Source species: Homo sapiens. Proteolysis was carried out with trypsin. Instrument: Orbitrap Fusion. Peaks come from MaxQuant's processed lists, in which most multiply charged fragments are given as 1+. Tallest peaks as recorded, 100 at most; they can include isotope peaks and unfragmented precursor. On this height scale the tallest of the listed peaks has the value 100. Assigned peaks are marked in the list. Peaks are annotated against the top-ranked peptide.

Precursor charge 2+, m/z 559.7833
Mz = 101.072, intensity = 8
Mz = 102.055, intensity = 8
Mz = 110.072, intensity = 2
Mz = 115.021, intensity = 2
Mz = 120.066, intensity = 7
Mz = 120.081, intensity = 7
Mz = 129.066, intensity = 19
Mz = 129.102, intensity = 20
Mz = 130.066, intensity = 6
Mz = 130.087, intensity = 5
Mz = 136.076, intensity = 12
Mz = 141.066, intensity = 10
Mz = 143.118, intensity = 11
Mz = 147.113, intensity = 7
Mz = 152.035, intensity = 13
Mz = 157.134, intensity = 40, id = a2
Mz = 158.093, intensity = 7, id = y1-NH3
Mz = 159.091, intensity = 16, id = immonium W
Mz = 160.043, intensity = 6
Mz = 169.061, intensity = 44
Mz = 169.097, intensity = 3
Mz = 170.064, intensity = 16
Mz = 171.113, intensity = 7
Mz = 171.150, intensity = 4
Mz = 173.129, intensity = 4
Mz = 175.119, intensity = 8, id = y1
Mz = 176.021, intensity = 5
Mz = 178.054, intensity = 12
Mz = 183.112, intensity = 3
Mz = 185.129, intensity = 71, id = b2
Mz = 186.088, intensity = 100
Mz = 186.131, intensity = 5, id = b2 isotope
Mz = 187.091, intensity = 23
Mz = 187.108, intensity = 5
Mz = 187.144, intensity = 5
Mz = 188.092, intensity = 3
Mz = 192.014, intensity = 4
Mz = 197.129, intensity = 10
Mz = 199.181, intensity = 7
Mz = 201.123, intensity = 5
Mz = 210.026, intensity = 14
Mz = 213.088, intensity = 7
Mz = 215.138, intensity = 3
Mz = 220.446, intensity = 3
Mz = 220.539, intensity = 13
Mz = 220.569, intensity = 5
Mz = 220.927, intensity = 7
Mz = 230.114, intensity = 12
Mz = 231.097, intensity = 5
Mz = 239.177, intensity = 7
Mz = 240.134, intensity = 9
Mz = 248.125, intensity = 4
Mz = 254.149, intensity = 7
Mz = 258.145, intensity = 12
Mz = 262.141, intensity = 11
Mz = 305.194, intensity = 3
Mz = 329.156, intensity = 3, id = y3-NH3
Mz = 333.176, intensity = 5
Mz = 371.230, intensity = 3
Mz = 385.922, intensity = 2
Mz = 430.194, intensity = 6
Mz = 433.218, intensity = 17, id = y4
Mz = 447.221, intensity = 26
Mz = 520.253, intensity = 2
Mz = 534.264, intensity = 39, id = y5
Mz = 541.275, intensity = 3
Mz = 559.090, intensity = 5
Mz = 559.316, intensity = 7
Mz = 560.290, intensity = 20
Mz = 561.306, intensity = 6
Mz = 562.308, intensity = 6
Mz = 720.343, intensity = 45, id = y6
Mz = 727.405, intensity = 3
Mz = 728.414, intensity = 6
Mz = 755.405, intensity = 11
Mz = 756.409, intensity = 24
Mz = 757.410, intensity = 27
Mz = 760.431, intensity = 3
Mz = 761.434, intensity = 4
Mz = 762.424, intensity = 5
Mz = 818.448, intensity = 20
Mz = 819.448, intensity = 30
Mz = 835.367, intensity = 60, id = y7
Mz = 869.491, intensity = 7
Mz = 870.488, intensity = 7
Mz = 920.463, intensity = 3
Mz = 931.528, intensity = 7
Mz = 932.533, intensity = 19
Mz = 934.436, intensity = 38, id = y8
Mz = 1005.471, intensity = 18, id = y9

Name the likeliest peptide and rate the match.
IAVDWTSNGR - firm

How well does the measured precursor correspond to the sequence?
The calculated m/z comes out at 559.7831, for an error of +0.4 ppm.

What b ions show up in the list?
b2.

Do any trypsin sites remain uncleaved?
No, none.

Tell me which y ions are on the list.
y1, y4, y5, y6, y7, y8 and y9.